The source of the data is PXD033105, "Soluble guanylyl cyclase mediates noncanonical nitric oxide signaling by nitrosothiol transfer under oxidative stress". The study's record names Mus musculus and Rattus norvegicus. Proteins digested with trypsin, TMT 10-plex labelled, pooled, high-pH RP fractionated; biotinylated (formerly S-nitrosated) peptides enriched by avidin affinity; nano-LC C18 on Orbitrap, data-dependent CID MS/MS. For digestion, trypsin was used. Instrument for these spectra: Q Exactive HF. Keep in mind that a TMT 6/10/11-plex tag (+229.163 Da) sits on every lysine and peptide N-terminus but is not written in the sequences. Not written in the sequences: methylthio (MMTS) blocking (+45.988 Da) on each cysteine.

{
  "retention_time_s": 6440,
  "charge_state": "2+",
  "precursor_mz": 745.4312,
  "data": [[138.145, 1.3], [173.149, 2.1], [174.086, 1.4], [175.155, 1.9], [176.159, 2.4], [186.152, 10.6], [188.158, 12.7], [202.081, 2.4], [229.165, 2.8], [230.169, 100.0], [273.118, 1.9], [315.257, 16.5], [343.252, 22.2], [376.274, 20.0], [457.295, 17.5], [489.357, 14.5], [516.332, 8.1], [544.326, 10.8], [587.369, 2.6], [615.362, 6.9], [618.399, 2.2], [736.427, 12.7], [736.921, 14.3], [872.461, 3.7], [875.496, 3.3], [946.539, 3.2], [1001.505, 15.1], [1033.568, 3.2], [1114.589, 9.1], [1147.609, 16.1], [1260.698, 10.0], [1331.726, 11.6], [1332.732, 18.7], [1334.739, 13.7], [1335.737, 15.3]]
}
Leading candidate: INSAEQEIK, 99%
Calculated monoisotopic mass: 1488.8554 Da; Mass error: -5.0 ppm; Explained intensity: 75%; From protein: Inhibitor of nuclear factor kappa-B kinase-interacting protein (Ikbip, Q5EAJ6); Residues: 185-193; Species: Rattus norvegicus; Measured neutral mass: 1488.848 Da
Peak annotations: 376.274 (y1), 489.357 (y2), 618.399 (y3), 875.496 (y5), 946.539 (y6), 1033.568 (y7), 1147.609 (y8), 343.252 (b1), 457.295 (b2), 544.326 (b3), 615.362 (b4), 872.461 (b6), 1001.505 (b7), 1114.589 (b8), 315.257 (a1), 516.332 (a3), 587.369 (a4), 736.427 (parent-H2O^2+), 736.921 (parent-NH3^2+), 174.086 (internal-NS-CO), 202.081 (internal-NS), 273.118 (internal-NSA), 230.169 (cleaved tag)